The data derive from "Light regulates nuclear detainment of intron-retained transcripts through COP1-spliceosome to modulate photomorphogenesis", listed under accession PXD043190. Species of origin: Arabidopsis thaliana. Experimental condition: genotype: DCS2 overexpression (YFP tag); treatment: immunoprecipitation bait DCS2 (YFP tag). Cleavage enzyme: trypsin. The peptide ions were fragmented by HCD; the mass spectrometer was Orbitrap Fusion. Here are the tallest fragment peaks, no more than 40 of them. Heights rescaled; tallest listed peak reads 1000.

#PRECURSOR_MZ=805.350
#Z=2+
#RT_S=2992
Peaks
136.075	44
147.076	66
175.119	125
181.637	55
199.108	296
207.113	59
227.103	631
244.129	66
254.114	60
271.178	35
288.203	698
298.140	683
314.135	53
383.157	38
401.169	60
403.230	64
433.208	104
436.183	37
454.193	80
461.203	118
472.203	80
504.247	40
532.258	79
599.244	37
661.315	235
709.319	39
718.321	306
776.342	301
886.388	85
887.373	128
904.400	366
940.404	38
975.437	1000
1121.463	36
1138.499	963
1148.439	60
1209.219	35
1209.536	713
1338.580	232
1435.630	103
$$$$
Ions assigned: imm Y at 136.08, a2 at 147.08, y1 at 175.12, int(PE-28) at 199.11, int(PE) at 227.10, a3 at 244.13, b3-18 at 254.11, y2-17 at 271.18, y2 at 288.20, int(PEA) at 298.14, int(SPE) at 314.14, b4-18 at 383.16, b4 at 401.17, y3 at 403.23, b5-18 at 454.19, int(PEAY) at 461.20, b5 at 472.20, y5 at 661.32, y12-18^2 at 709.32, y12^2 at 718.32, y6 at 776.34, y7-18 at 886.39, y7-17 at 887.37, y7 at 904.40, y8 at 975.44, y9 at 1138.50, y10 at 1209.54, y11 at 1338.58, y12 at 1435.63
Candidate: SSPEAYAQDEEDLR
Confidence: 99%
Chemical formula: C66H100N18O29
Backbone bonds with an ion: 11 of 13
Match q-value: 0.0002